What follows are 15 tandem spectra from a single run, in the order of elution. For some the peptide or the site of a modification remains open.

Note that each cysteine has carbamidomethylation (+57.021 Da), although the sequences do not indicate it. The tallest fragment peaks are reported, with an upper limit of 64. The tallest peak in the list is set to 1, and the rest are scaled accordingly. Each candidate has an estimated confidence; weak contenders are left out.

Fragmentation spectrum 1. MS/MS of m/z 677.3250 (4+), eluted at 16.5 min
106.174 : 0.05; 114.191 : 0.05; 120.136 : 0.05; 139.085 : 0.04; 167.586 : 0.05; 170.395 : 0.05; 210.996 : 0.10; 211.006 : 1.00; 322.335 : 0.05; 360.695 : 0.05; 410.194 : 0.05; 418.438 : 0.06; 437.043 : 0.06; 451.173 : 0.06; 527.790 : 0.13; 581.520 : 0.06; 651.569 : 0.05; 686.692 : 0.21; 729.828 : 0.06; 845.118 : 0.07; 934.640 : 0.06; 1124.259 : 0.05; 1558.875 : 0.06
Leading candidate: no peptide assigned
Observed mass: 2705.271 Da

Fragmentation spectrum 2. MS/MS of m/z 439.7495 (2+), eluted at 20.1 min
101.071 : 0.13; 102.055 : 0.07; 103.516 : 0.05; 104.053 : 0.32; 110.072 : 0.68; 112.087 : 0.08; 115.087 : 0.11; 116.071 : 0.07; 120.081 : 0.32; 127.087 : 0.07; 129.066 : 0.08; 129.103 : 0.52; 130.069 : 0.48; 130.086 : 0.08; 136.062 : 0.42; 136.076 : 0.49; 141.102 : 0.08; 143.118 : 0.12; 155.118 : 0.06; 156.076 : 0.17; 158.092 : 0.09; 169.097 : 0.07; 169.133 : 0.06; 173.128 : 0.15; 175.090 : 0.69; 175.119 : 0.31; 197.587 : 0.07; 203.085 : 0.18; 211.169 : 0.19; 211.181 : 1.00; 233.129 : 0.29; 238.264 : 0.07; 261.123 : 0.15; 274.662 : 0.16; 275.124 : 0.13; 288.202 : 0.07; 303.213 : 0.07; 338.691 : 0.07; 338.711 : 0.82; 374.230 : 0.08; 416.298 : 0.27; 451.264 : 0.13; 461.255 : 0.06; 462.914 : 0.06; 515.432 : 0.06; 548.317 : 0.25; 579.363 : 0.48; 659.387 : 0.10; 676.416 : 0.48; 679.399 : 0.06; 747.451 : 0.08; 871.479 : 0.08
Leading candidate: MAPYIRK (prob. 85%)
Elemental formula: C40H67N11O9S
Theoretical neutral mass: 877.4844 Da
Backbone bonds with an ion: 5 of 6
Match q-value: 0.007
Observed mass: 877.484 Da
Order not fixed by the main ion series: R6-K7
Matched peaks:
| m/z | ion |
|---|---|
| 303.213 | y2 |
| 416.298 | y3 |
| 579.363 | y4 |
| 676.416 | y5 |
| 338.711 | y5 2+ |
| 747.451 | y6 |
| 374.230 | y6 2+ |
| 203.085 | b2 |
| 129.103 | y1-H2O |
| 130.086 | y1-NH3 |
| 659.387 | y5-NH3 |
| 175.090 | a2 |
| 104.053 | immonium M |
| 112.087 | immonium R-NH3 |
| 136.076 | immonium Y |

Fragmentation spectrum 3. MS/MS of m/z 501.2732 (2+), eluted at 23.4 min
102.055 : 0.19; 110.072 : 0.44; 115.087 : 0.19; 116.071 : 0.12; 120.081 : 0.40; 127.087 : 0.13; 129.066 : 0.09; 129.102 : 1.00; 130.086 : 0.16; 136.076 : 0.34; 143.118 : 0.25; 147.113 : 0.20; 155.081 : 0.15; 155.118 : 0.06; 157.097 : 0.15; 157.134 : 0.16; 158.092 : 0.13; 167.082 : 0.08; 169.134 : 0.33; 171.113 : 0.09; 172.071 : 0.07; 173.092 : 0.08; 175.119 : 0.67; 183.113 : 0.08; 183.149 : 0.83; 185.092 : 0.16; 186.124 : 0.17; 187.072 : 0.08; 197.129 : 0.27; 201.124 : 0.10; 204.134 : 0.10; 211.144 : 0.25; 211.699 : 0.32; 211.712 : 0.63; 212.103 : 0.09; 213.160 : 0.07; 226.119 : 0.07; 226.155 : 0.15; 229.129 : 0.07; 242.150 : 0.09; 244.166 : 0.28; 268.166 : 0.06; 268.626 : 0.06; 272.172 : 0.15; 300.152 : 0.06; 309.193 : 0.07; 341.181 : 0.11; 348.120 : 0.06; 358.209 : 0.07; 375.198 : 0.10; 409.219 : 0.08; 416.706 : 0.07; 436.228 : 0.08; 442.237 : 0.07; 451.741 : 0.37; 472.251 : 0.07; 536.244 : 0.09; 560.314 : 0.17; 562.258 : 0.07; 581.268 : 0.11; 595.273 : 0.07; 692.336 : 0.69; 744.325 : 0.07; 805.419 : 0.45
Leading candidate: VPLGYNNPK (prob. 98%)
Elemental formula: C46H72N12O13
Theoretical neutral mass: 1000.5342 Da
Backbone bonds with an ion: 7 of 8
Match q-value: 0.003
Observed mass: 1000.532 Da
Order not fixed by the main ion series: G4-Y5
Matched peaks:
| m/z | ion |
|---|---|
| 147.113 | y1 |
| 244.166 | y2 |
| 358.209 | y3 |
| 472.251 | y4 |
| 692.336 | y6 |
| 805.419 | y7 |
| 451.741 | y8 2+ |
| 197.129 | b2 |
| 129.102 | y1-H2O |
| 130.086 | y1-NH3 |
| 226.155 | y2-H2O |
| 341.181 | y3-NH3 |
| 169.134 | a2 |
| 268.166 | PLG internal |
| 136.076 | immonium Y |

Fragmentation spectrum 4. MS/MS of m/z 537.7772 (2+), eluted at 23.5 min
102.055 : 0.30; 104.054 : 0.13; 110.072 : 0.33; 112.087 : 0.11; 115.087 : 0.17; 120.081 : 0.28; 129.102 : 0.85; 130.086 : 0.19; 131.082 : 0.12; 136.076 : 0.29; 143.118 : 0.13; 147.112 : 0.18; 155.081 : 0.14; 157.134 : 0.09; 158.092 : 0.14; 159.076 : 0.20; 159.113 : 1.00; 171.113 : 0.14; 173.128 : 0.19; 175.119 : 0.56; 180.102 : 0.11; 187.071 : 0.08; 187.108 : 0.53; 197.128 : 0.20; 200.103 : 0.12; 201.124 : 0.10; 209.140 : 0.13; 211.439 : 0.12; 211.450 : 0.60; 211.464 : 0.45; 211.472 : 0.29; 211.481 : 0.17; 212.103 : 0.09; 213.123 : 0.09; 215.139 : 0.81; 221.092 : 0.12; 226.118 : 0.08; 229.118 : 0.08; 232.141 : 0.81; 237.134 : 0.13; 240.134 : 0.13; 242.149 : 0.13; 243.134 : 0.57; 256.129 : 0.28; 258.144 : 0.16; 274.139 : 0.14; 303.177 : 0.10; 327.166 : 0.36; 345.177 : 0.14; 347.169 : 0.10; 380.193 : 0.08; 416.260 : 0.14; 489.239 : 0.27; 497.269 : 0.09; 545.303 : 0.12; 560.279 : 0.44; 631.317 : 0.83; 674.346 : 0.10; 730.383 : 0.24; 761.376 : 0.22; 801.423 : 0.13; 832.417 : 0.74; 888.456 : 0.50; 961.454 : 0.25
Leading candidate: SVSAVAAAADGR (prob. 90%)
Elemental formula: C43H75N15O17
Theoretical neutral mass: 1073.5465 Da
Backbone bonds with an ion: 9 of 11
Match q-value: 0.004
Observed mass: 1073.540 Da
Order not fixed by the main ion series: S1-V2
Matched peaks:
| m/z | ion |
|---|---|
| 175.119 | y1 |
| 232.141 | y2 |
| 347.169 | y3 |
| 489.239 | y5 |
| 560.279 | y6 |
| 631.317 | y7 |
| 730.383 | y8 |
| 801.423 | y9 |
| 888.456 | y10 |
| 187.108 | b2 |
| 274.139 | b3 |
| 345.177 | b4 |
| 158.092 | y1-NH3 |
| 256.129 | b3-H2O |
| 327.166 | b4-H2O |
| 497.269 | b6-H2O |
| 159.113 | a2 |
| 240.134 | VSA-H2O internal |
| 242.149 | AVA internal |
| 258.144 | VSA internal |
| 112.087 | immonium R-NH3 |

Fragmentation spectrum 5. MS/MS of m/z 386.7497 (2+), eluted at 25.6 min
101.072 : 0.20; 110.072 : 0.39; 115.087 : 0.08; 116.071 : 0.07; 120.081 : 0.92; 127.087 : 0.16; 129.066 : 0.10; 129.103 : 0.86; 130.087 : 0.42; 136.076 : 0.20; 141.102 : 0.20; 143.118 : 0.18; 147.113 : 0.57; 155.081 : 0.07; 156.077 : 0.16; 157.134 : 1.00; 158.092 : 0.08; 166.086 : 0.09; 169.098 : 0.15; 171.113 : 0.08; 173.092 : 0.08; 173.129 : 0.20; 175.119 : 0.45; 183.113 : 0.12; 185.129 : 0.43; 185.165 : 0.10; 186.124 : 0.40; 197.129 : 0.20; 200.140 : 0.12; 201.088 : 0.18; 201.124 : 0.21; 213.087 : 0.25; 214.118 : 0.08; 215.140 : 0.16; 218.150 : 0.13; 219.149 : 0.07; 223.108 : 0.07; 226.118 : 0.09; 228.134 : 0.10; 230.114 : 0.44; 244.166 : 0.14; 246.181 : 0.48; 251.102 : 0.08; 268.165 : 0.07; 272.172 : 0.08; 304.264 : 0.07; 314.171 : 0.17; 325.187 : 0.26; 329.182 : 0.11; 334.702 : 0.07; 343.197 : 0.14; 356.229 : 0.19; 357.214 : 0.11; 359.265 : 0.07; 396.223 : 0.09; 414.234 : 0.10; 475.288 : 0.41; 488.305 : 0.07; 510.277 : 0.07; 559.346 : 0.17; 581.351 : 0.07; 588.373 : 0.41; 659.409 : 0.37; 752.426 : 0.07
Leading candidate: LAITQVK (prob. 85%)
Elemental formula: C35H65N9O10
Theoretical neutral mass: 771.4854 Da
Backbone bonds with an ion: 5 of 6
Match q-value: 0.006
Observed mass: 771.485 Da
Order not fixed by the main ion series: T4-Q5
Matched peaks:
| m/z | ion |
|---|---|
| 147.113 | y1 |
| 246.181 | y2 |
| 475.288 | y4 |
| 588.373 | y5 |
| 659.409 | y6 |
| 185.129 | b2 |
| 129.103 | y1-H2O |
| 130.087 | y1-NH3 |
| 356.229 | y3-H2O |
| 357.214 | y3-NH3 |
| 157.134 | a2 |
| 325.187 | ITQ-H2O internal |
| 329.182 | TQV internal |
| 343.197 | ITQ internal |
| 414.234 | AITQ internal |
| 101.072 | immonium Q |

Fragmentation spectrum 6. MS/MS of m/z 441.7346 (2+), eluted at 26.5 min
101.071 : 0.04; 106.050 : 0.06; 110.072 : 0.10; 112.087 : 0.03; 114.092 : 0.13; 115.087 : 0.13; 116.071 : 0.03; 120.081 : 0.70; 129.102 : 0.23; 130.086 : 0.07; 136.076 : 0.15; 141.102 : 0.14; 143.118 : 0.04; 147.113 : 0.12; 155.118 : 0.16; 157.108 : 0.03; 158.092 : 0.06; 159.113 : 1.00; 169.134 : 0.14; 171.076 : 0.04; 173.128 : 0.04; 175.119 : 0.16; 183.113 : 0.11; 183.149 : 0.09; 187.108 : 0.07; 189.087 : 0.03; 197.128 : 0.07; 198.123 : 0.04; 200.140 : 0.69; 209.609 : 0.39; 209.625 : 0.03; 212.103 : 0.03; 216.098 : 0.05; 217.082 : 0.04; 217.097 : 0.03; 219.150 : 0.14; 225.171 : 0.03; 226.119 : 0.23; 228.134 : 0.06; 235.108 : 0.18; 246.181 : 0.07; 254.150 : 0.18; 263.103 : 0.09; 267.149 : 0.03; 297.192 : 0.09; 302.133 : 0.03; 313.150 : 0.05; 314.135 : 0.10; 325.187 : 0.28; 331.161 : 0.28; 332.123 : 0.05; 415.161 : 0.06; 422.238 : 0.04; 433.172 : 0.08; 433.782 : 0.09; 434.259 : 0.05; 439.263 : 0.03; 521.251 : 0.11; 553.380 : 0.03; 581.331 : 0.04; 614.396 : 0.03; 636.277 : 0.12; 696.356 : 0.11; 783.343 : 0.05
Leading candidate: SVDFSTVK (prob. 60%)
Observed mass: 881.455 Da
Matched peaks:
| m/z | ion |
|---|---|
| 147.113 | y1 |
| 246.181 | y2 |
| 434.259 | y4 |
| 581.331 | y5 |
| 696.356 | y6 |
| 187.108 | b2 |
| 302.133 | b3 |
| 129.102 | y1-H2O |
| 130.086 | y1-NH3 |
| 159.113 | a2 |
| 120.081 | immonium F |

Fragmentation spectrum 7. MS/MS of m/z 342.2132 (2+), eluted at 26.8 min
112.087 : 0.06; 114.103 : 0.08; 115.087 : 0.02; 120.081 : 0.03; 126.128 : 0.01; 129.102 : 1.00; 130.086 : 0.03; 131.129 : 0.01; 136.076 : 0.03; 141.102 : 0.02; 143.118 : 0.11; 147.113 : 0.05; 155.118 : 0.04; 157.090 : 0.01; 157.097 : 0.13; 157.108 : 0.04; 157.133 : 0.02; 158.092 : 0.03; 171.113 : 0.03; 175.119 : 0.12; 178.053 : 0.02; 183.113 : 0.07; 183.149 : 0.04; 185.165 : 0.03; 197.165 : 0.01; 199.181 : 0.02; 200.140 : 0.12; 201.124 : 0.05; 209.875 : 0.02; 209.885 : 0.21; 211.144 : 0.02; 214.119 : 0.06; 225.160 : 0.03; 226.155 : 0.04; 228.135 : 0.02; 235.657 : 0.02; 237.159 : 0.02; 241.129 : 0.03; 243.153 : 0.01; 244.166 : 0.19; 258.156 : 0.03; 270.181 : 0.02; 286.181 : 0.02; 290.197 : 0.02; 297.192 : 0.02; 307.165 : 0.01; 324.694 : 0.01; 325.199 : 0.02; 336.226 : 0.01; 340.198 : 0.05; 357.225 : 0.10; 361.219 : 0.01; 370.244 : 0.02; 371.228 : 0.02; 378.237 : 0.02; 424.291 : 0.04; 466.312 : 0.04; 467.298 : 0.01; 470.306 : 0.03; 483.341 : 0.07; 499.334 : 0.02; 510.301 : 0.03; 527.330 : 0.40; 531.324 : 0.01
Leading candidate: unknown
Observed mass: 682.412 Da

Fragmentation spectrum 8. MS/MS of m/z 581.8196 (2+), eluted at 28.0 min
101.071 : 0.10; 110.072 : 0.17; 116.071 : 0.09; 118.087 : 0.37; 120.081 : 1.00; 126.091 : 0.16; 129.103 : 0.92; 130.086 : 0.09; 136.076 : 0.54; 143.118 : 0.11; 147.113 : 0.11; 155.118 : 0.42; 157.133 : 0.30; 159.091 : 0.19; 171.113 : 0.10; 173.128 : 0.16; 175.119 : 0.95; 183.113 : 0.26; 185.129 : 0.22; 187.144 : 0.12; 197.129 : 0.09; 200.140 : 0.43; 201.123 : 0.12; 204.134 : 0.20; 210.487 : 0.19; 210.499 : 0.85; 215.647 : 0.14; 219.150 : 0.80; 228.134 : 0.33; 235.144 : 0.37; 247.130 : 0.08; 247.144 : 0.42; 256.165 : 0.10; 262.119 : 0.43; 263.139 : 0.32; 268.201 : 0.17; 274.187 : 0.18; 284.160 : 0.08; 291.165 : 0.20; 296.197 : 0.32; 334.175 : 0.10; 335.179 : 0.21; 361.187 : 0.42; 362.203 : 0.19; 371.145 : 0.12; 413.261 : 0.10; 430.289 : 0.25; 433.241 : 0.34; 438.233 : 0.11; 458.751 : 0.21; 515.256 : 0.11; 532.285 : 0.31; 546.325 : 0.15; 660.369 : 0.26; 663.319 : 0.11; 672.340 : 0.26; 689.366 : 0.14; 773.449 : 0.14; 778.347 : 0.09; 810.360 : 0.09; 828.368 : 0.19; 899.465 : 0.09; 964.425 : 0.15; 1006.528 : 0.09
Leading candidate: VFNISGDVRR (prob. 85%)
Elemental formula: C50H83N17O15
Theoretical neutral mass: 1161.6255 Da
Backbone bonds with an ion: 6 of 9
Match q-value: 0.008
Observed mass: 1161.625 Da
Order not fixed by the main ion series: S5-D7, V8-R9
Matched peaks:
| m/z | ion |
|---|---|
| 175.119 | y1 |
| 430.289 | y3 |
| 689.366 | y6 |
| 458.751 | y8 2+ |
| 532.285 | y9 2+ |
| 247.144 | b2 |
| 361.187 | b3 |
| 413.261 | y3-NH3 |
| 672.340 | y6-NH3 |
| 899.465 | y8-NH3 |
| 219.150 | a2 |
| 120.081 | immonium F |

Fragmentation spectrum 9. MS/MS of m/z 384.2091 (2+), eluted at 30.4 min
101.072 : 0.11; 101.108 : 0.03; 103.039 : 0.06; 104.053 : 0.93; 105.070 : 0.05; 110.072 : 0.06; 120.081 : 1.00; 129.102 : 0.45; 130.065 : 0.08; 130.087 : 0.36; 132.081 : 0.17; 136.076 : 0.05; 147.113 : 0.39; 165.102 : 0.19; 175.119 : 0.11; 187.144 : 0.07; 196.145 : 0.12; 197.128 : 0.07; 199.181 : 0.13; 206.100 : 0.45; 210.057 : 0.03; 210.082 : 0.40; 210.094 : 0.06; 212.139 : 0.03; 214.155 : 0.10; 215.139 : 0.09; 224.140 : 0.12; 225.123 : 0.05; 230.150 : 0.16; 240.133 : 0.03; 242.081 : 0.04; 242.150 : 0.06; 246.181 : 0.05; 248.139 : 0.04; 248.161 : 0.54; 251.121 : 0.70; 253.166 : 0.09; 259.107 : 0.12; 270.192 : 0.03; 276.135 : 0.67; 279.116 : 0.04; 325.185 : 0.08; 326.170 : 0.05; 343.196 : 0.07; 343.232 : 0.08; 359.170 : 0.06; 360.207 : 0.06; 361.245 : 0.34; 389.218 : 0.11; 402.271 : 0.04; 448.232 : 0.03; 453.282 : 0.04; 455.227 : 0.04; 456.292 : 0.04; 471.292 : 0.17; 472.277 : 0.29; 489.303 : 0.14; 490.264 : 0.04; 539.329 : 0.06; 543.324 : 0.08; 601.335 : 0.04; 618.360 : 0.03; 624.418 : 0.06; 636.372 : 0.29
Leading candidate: MFGAITK (prob. 85%)
Elemental formula: C35H58N8O9S
Theoretical neutral mass: 766.4047 Da
Backbone bonds with an ion: 5 of 6
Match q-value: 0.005
Taxon: Macrostomum lignano
Observed mass: 766.404 Da
Order not fixed by the main ion series: G3-A4
Matched peaks:
| m/z | ion |
|---|---|
| 147.113 | y1 |
| 248.161 | y2 |
| 361.245 | y3 |
| 489.303 | y5 |
| 636.372 | y6 |
| 279.116 | b2 |
| 129.102 | y1-H2O |
| 130.087 | y1-NH3 |
| 230.150 | y2-H2O |
| 343.232 | y3-H2O |
| 471.292 | y5-H2O |
| 472.277 | y5-NH3 |
| 618.360 | y6-H2O |
| 251.121 | a2 |
| 187.144 | IT-CO internal |
| 197.128 | IT-H2O internal |
| 215.139 | IT internal |
| 242.150 | GAI internal |
| 276.135 | FGA internal |
| 343.196 | GAIT internal |
| 389.218 | FGAI internal |
| 101.108 | immonium K |
| 104.053 | immonium M |
| 120.081 | immonium F |

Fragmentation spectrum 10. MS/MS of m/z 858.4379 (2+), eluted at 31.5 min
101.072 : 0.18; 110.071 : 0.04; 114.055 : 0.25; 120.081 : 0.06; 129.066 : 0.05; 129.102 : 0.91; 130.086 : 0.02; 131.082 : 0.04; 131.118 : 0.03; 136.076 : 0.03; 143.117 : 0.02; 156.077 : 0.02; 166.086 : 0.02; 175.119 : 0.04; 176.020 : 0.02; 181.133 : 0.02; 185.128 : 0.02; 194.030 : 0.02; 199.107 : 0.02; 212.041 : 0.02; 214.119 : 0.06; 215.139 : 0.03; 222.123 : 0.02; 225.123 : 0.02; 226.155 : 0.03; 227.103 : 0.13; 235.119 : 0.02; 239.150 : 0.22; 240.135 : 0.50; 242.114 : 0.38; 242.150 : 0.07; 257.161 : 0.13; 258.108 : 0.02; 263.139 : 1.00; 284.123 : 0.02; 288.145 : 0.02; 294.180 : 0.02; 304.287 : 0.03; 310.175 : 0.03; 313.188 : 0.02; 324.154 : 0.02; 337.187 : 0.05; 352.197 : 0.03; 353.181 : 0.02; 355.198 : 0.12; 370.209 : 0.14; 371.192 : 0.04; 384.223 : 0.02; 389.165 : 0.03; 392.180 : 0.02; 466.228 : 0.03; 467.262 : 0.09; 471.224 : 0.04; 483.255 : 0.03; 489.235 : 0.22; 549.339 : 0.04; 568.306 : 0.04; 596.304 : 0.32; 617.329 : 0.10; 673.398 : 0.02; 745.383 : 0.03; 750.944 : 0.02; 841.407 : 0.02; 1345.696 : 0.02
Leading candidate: none found
Observed mass: 1714.861 Da

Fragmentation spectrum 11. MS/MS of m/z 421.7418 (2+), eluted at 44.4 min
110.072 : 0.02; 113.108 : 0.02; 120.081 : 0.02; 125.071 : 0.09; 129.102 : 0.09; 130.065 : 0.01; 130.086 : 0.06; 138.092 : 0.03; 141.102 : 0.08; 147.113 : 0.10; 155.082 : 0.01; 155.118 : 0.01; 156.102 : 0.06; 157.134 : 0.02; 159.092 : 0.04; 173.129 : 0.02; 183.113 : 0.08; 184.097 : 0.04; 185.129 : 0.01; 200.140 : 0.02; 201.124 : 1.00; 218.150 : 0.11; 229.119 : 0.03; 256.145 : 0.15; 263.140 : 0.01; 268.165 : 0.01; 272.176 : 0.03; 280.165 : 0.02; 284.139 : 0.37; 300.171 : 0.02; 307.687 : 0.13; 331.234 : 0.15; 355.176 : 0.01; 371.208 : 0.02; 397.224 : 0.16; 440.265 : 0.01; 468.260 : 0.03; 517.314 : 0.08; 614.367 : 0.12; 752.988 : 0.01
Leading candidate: DLPWLAK (prob. 90%)
Elemental formula: C41H63N9O10
Theoretical neutral mass: 841.4698 Da
Backbone bonds with an ion: 5 of 6
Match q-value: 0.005
Observed mass: 841.469 Da
Order not fixed by the main ion series: D1-L2
Matched peaks:
| m/z | ion |
|---|---|
| 147.113 | y1 |
| 218.150 | y2 |
| 331.234 | y3 |
| 517.314 | y4 |
| 614.367 | y5 |
| 307.687 | y5 2+ |
| 229.119 | b2 |
| 129.102 | y1-H2O |
| 130.086 | y1-NH3 |
| 200.140 | y2-H2O |
| 201.124 | a2 |
| 157.134 | LA-CO internal |
| 185.129 | LA internal |
| 256.145 | PW-CO internal |
| 272.176 | WL-CO internal |
| 284.139 | PW internal |
| 300.171 | WL internal |
| 371.208 | WLA internal |
| 397.224 | LPW internal |
| 468.260 | PWLA internal |
| 159.092 | immonium W |

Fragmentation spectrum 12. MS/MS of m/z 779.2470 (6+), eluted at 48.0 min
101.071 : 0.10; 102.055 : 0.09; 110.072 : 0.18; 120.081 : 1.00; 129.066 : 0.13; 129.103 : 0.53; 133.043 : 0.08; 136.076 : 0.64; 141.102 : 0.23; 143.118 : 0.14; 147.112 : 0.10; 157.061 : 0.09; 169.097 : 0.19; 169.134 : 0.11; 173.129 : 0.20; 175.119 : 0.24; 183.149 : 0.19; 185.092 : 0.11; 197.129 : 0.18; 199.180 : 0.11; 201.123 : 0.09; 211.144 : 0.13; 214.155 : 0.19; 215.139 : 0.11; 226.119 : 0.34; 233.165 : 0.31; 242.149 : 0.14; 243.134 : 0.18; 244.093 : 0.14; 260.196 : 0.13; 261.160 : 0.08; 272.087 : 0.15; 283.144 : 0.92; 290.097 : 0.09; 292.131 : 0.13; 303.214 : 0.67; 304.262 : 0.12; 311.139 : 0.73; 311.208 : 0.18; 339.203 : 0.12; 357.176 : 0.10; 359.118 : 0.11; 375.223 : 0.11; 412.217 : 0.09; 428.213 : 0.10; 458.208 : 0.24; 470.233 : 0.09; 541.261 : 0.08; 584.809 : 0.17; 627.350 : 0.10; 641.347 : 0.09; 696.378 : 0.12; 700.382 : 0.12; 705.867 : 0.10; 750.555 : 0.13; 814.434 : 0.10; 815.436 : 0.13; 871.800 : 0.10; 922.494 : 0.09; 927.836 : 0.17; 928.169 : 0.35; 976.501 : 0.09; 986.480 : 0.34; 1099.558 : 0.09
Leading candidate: unidentified
Observed mass: 4669.438 Da

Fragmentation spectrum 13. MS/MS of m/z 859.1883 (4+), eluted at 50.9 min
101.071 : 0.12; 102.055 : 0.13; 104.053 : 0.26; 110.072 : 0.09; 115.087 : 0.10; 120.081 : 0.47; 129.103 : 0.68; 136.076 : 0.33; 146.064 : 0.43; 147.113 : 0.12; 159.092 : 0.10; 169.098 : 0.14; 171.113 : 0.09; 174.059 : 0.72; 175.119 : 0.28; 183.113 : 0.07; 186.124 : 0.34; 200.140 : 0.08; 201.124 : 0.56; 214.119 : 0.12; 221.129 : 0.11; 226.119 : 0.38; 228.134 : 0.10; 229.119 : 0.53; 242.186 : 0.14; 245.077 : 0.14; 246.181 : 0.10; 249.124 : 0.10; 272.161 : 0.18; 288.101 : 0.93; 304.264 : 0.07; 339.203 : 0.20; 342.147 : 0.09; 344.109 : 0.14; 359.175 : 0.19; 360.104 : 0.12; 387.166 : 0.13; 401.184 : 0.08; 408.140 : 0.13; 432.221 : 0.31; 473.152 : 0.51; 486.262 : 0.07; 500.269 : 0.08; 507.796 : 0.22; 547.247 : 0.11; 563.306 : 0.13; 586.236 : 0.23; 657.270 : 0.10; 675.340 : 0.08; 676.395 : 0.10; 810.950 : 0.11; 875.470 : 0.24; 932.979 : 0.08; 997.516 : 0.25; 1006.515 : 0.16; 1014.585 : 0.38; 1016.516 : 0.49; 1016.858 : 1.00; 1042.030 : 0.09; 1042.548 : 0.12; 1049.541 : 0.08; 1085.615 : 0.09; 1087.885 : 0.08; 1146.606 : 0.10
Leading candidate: [Acetyl]-MNVGPQARPMNLAFDEYGRPFIIVKDQER (prob. 90%)
Elemental formula: C152H237N43O44S2
Theoretical neutral mass: 3432.7071 Da
Backbone bonds with an ion: 13 of 28
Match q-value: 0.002
Observed mass: 3432.724 Da
Order not fixed by the main ion series: P5-L12, Y17-V24, Q27-E28
Matched peaks:
| m/z | ion |
|---|---|
| 175.119 | y1 |
| 432.221 | y3 |
| 547.247 | y4 |
| 675.340 | y5 |
| 810.950 | y13 2+ |
| 875.470 | y14 2+ |
| 932.979 | y15 2+ |
| 1006.515 | y16 2+ |
| 1042.030 | y17 2+ |
| 997.516 | y25 3+ |
| 1016.516 | y26 3+ |
| 1049.541 | y27 3+ |
| 174.059 | b1 |
| 288.101 | b2 |
| 387.166 | b3 |
| 1146.606 | y19-H2O 2+ |
| 146.064 | a1 |
| 359.175 | a3 |
| 186.124 | NV-CO internal |
| 200.140 | NL-CO internal |
| 214.119 | NV internal |
| 226.119 | PQ internal |
| 228.134 | NL internal |
| 245.077 | DE internal |
| 408.140 | DEY internal |
| 101.071 | immonium Q |
| 102.055 | immonium E |
| 104.053 | immonium M |
| 120.081 | immonium F |
| 136.076 | immonium Y |
| 1016.858 | y26 3+ isotope |
Probable co-eluting peptide: VETGILKPGM[Oxidation]VVTFAPQILSTEVK (3+), giving y1 147.113, b2 229.119, y2 246.181, b5 500.269, y5 563.306, y9 1014.585, y10 1085.615

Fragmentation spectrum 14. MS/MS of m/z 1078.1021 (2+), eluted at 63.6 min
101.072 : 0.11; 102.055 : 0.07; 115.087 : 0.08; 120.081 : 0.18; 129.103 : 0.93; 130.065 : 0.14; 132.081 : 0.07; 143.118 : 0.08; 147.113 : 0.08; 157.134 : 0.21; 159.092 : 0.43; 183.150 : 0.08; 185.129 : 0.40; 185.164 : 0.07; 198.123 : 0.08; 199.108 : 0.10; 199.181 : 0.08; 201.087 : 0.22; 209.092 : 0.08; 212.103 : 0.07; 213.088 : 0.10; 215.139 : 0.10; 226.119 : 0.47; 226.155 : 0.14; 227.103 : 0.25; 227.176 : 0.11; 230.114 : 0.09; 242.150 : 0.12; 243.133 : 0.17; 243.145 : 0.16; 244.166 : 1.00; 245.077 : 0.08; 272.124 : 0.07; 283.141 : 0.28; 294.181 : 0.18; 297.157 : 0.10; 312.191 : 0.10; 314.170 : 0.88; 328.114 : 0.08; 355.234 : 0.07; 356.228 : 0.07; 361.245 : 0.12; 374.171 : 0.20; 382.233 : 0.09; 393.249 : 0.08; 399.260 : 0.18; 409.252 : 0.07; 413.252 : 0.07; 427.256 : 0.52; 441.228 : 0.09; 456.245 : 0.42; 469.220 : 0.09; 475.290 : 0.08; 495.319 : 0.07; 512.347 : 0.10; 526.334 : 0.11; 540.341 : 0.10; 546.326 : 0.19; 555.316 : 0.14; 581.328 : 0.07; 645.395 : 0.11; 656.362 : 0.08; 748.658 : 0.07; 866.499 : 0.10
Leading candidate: TALPATLTAANLPGFALNRSR (prob. 55%)
Observed mass: 2154.190 Da
Matched peaks:
| m/z | ion |
|---|---|
| 555.316 | b6 |
| 120.081 | immonium F |

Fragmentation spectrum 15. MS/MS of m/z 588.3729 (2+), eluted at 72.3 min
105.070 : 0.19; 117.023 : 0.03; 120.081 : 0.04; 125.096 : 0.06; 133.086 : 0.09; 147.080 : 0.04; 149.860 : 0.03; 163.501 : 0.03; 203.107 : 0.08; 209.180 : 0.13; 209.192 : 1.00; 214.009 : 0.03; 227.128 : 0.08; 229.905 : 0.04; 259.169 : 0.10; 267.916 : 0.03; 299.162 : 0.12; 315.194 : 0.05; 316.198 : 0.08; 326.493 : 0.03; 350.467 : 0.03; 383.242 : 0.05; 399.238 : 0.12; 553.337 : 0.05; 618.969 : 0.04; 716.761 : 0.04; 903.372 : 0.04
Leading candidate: none found
Observed mass: 1174.731 Da

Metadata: The sample derives from Macrostomum lignano. Sample details: strain: DV1. Proteolysis was carried out with trypsin. Fragmentation was carried out by HCD, with Q Exactive as the instrument.